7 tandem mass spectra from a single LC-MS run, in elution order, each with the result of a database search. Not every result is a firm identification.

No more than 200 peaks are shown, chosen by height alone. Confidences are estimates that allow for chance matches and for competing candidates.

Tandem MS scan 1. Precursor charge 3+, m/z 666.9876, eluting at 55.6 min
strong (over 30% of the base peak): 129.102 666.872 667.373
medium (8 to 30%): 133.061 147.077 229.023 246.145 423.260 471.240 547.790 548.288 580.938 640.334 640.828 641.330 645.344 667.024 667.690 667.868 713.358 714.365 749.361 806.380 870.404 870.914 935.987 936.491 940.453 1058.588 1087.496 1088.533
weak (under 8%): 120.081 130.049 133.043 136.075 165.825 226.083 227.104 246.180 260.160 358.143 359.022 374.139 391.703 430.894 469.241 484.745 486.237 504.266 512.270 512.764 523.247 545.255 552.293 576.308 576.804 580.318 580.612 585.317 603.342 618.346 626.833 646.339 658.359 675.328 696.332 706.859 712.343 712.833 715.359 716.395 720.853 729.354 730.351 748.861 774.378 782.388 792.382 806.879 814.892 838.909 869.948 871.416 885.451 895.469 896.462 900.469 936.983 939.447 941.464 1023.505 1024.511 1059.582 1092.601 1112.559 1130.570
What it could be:
1. M[+15.9949]REIVHIQ[+0.9840]AGQC[+57.0215]GNQIGA, probability 35%
2. M[+15.9949]REIVHLQ[+0.9840]AGQC[+57.0215]GNQIGA, probability 35%
3. M[+15.9949]REIVHIQAGQC[+57.0215]GN[+0.9840]QIGA, probability 20%
4. M[+15.9949]REIVHIQAGQ[+0.9840]C[+57.0215]GNQIGA, probability 5%
Assigned peaks under the best match: b11++ = 640.828 | b11++ isotope = 641.330 | b15++ = 870.404 | b14++ = 806.380 | b13++ = 749.361 | b5+ = 645.344 | y2+ = 147.077 | b9++ = 548.288 | b7+ = 895.469 | b14++ isotope = 806.879 | b6+ = 782.388 | b10++ = 576.804 | b12++ = 720.853 | b8+ = 1024.511 | y3+ = 260.160 | C(cam) immonium = 133.043 | b8++ = 512.764 | b6++ = 391.703

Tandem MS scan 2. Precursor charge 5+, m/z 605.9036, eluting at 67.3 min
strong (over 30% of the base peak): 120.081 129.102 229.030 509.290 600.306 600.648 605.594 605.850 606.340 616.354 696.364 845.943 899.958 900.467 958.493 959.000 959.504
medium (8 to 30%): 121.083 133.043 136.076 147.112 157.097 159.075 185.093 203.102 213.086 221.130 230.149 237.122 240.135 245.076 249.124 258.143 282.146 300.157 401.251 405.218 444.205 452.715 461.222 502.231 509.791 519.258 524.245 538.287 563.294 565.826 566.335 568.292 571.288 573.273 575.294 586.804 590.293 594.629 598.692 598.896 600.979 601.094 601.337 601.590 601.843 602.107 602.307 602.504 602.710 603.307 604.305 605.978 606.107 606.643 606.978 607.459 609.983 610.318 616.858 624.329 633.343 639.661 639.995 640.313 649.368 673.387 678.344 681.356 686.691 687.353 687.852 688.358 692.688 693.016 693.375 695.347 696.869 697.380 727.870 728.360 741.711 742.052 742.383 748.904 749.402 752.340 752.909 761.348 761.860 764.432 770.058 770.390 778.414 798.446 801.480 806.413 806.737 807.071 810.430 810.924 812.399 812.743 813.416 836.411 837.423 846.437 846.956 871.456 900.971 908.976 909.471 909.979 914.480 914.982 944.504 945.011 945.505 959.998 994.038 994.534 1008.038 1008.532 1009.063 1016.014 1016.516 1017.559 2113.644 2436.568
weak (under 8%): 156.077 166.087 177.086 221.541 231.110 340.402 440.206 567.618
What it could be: none found

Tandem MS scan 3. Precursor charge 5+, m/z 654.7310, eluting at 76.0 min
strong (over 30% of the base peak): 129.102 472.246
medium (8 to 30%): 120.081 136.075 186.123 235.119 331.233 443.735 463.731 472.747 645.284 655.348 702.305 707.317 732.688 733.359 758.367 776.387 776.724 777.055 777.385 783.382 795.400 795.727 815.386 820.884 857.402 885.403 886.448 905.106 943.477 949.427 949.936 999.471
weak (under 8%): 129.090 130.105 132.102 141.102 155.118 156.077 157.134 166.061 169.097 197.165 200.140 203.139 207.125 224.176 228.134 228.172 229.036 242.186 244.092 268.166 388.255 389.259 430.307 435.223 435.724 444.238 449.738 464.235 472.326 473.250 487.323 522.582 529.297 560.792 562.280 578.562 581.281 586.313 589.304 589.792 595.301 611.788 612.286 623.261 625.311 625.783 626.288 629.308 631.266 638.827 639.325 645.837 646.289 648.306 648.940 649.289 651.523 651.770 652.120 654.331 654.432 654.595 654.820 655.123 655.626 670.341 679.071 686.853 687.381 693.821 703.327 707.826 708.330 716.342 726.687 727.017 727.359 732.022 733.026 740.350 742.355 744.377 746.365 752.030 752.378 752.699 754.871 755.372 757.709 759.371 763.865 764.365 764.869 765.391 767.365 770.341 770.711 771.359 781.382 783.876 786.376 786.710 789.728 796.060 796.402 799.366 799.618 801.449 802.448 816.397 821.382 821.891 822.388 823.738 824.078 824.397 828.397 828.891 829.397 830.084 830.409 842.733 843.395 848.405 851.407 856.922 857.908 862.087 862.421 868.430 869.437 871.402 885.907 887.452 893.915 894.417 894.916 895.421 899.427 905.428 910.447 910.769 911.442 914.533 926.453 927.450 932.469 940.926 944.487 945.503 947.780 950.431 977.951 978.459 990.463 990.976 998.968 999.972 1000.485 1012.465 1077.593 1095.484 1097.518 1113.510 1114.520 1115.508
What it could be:
1. KLATD[+57.0215]KNDPHLC[+57.0215]DFIETHYLNEQVKAI, probability 25%
2. KLATDK[+57.0215]NDPHLC[+57.0215]DFIETHYLNEQVKAI, probability 10%
3. KLATDKND[+57.0215]PHLC[+57.0215]DFIETHYLNEQVKAI, probability 10%
4. KLATDKNDPHLC[+57.0215]DFIETH[+57.0215]YLNEQVKAI, probability 5%
The doubt is over which residue is modified.
Assigned peaks under the best match: b8++ = 472.246 | F immonium = 120.081 | b8++ isotope = 472.747 | y19+++ = 776.387 | b8+ = 943.477 | y19+++ 2nd isotope = 777.055 | Y immonium = 136.075 | y3+ = 331.233 | y19+++ isotope = 776.724 | b8-NH3++ = 463.731 | y19+++ 3rd isotope = 777.385 | b13++ = 783.382 | y2+ = 203.139 | b8+ isotope = 944.487 | int PHLC[+57.0215]D = 623.261 | b10++ = 589.304 | y1+ = 132.102 | b13+++ = 522.582 | b14++ = 856.922 | y9+ = 1077.593 | b8-NH3++ isotope = 464.235 | b8-NH3+ isotope = 927.450 | y7+ = 801.449 | b14-NH3++ = 848.405 | y7+ isotope = 802.448 | b11++ = 645.837 | y15++ = 910.447 | y16++ = 990.463 | b8-NH3+ = 926.453 | b8++ 2nd isotope = 473.250 | b2+ = 242.186 | b16++ = 977.951 | b5+ = 586.313 | b16++ isotope = 978.459 | b20+++ isotope = 824.078 | b20+++ = 823.738 | b2-H2O+ = 224.176 | y4+ = 430.307 | y8+ = 914.533

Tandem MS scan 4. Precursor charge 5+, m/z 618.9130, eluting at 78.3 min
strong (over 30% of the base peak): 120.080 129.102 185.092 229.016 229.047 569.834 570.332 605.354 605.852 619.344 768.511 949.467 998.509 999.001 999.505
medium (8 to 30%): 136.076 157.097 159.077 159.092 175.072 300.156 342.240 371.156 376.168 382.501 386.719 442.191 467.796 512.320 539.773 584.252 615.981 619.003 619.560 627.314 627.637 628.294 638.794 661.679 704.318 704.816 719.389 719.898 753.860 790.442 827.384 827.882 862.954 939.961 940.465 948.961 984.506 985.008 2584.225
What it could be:
1. KRVIISAPSADAPMFVMGVN[+0.9840]HEKYDNSL, probability 40%
2. KRVIISAPSADAPMFVMGVNHEKYDN[+0.9840]SL, probability 40%
The doubt is over which residue is modified.
Assigned peaks under the best match: b11++ = 569.834 | F immonium = 120.080 | b12++ = 605.354 | b11++ isotope = 570.332 | b12++ isotope = 605.852 | b7+ = 768.511 | b10++ = 512.320 | int PSAD = 371.156 | y14++ isotope = 827.882 | y12++ = 704.318 | y14++ = 827.384 | y11++ = 638.794 | b9-H2O++ = 467.796 | Y immonium = 136.076 | int PSADA = 442.191 | y12++ isotope = 704.816 | int PMF = 376.168

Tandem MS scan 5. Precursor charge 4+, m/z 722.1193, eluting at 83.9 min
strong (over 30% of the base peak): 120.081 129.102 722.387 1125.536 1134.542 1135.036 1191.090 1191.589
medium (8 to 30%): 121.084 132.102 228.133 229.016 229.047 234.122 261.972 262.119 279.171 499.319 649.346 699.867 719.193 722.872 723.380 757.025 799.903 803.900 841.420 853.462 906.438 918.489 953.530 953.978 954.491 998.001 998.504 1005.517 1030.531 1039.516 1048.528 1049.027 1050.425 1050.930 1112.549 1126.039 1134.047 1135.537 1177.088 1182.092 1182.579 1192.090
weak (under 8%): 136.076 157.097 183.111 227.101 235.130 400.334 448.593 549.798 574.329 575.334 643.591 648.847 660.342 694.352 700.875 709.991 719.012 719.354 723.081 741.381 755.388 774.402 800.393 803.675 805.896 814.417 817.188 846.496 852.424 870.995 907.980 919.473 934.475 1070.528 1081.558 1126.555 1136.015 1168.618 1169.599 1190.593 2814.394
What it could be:
1. KKIEPELDGSAQVTSHDASTN[+0.9840]GLINFI, probability 85%
Calculated monoisotopic mass: 2884.4454 Da
Assigned peaks: F immonium = 120.081 | b2++ = 129.102 | b22-NH3++ = 1125.536 | b22++ = 1134.047 | y2+ = 279.171 | b22-NH3++ isotope = 1126.039 | b23-NH3++ = 1182.092 | b4+ = 499.319 | b20-NH3++ = 1039.516 | y1+ = 132.102 | F immonium isotope = 121.084 | b18++ = 953.978 | b8+ = 953.530 | b11+ = 1168.618 | b16-NH3++ = 852.424 | b23++ = 1190.593 | y7-NH3+ = 774.402 | b12++ = 648.847

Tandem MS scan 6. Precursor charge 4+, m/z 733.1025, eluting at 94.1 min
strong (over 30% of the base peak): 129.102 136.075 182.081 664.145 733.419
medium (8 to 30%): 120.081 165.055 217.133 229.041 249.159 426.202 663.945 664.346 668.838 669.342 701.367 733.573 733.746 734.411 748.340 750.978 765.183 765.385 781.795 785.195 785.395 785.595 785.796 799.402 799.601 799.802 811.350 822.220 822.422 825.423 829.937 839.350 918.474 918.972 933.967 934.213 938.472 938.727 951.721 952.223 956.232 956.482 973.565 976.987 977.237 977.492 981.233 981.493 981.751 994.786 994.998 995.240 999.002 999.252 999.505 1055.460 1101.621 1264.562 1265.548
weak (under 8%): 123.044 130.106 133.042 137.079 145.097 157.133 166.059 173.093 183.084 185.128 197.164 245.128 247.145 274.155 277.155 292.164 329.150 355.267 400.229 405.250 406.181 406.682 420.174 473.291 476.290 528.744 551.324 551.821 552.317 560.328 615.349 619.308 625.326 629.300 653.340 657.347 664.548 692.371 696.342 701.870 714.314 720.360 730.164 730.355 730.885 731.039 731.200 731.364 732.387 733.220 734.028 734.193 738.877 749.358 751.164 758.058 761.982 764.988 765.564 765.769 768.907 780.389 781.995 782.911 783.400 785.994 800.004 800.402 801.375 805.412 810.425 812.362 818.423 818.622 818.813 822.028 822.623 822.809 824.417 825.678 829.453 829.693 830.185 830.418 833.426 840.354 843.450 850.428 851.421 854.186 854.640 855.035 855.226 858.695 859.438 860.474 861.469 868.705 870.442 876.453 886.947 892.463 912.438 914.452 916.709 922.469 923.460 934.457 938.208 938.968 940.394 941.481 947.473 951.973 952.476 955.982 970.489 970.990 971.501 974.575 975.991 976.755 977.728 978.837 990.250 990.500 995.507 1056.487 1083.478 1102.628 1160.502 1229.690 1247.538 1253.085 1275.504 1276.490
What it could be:
1. KLIKDDFLQQN[+0.9840]GYTPYDRFC[+57.0215]PFY, probability 80%
Assigned peaks: Y immonium = 136.075 | y1+ = 182.081 | F immonium = 120.081 | b11-NH3++ = 664.346 | b8+ = 973.565 | b12++ = 701.367 | b9+ = 1101.621 | y9+ = 1264.562 | y3+ = 426.202 | b7+ = 860.474 | b8+ isotope = 974.575 | b9+ isotope = 1102.628 | b14++ = 833.426 | b12++ isotope = 701.870 | b9++ isotope = 551.821 | b3+ = 355.267 | b13++ = 782.911 | y2+ = 329.150 | b10++ = 615.349 | b9++ = 551.324 | b10+ = 1229.690 | b14-H2O++ = 824.417 | b7-NH3+ = 843.450 | C(cam) immonium = 133.042 | y1+ isotope = 183.084 | b12-H2O++ = 692.371 | Y immonium isotope = 137.079

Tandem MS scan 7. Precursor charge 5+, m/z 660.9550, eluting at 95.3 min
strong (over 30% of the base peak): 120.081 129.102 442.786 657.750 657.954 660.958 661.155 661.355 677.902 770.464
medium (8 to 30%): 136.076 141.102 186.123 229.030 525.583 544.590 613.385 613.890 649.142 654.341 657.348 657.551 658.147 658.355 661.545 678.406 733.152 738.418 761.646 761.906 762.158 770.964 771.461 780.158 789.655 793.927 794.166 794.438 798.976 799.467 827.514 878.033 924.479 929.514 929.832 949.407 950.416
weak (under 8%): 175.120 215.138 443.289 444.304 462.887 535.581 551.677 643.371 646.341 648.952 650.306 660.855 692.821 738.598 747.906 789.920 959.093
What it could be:
1. KEDAANNYARGH[+57.0215]YTIGKEIIDLVLDRIR, probability 15%
2. KED[+57.0215]AANNYARGHYTIGKEIIDLVLDRIR, probability 5%
3. KE[+57.0215]DAANNYARGHYTIGKEIIDLVLDRIR, probability 5%
The doubt is over which residue is modified.
Assigned peaks under the best match: parent^5 2nd isotope = 661.355 | parent^5 isotope = 661.155 | parent^5 = 660.958 | y11++ = 677.902 | y13++ = 770.464 | parent-NH3^5 2nd isotope = 657.954 | y7++ = 442.786 | parent-NH3^5 isotope = 657.750 | Y immonium = 136.076 | y13++ isotope = 770.964 | parent-NH3^5 = 657.551 | y11++ isotope = 678.406 | y10++ = 613.385 | parent-H2O^5 = 657.348 | y10++ isotope = 613.890 | y23+++ = 929.514 | y13++ 2nd isotope = 771.461 | y3+ = 444.304 | y7++ isotope = 443.289 | b12++ = 692.821 | y1+ = 175.120 | y14+++ = 551.677

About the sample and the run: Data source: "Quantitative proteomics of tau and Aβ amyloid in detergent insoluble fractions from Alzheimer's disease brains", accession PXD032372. Species: Homo sapiens. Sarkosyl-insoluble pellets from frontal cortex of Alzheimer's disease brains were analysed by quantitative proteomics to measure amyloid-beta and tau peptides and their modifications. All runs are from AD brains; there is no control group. Sample conditions: material: frontal cortex; clinical group: Alzheimer's disease. Digestion of the proteins employed Lys-N. Tandem mass spectra were obtained on Orbitrap Eclipse by means of HCD fragmentation.